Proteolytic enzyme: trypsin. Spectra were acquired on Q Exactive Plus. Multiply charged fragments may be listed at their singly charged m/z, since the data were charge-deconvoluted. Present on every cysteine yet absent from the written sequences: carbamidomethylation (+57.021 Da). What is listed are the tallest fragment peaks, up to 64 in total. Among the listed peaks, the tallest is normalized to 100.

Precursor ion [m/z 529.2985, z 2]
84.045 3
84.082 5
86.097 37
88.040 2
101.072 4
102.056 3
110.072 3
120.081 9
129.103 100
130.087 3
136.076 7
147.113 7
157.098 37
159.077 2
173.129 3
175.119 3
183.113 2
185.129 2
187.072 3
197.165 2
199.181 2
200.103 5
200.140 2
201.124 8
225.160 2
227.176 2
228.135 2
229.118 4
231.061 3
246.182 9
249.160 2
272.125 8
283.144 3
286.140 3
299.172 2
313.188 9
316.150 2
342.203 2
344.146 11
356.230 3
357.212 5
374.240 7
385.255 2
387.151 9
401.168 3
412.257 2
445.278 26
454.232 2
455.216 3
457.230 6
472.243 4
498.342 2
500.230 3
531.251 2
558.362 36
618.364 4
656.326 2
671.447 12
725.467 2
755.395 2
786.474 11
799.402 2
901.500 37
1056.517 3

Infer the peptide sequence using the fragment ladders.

The neutral mass calculated from the precursor m/z 529.2985 and charge 2+ is 1056.582 Da.

With water plus a proton (19.018) as the starting point, the y ladder from the C-terminus reads:
y1 147.113: +128.095 = K
y2 246.182: +99.069 = V
y3 374.240: +128.058 = Q
y4 445.278: +71.038 = A
y5 558.362: +113.084 = L/I
y6 671.447: +113.085 = L/I
y7 786.474: +115.027 = D
y8 901.500: +115.026 = D
Taking the last y ion from MH+ leaves 156.09 = perhaps R, or G + V (order unknown)

b series from the N-terminal end, starting value H+ (1.007):
b ion 157.098: +156.091 = perhaps R, or G + V (order unknown)
b ion 272.125: +115.027 = D
b ion 387.151: +115.026 = D

These singly charged ions give only part of the sequence: [156.091 Da]DDLLAQVK. Read L as L or I.

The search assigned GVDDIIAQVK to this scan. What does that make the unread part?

156.091 = GV (calculated 156.090)
The whole peptide comes to 1056.582 Da, against 1056.582 measured.

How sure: 99%
Assignments:
a2: 129.103
y8: 901.500
b2: 157.098
immonium L/I: 86.097
y5: 558.362
y4: 445.278
y6: 671.447
y7: 786.474
internal DDI: 344.146
internal IAQ: 313.188
y2: 246.182
b4: 387.151
internal DI-CO: 201.124
b3: 272.125
y3: 374.240
y1: 147.113
internal DDII: 457.230
immonium K-NH3: 84.082
y3-NH3: 357.212
internal AQ: 200.103
internal DI: 229.118
immonium Q: 101.072
y3-H2O: 356.230
internal DD: 231.061
y1-NH3: 130.087
immonium Q-NH3: 84.045
internal QV-CO: 200.140
internal DII: 342.203
internal QV: 228.135
internal IAQV: 412.257
internal IA: 185.129
internal AQV: 299.172
immonium D: 88.040
internal II-CO: 199.181
internal II: 227.176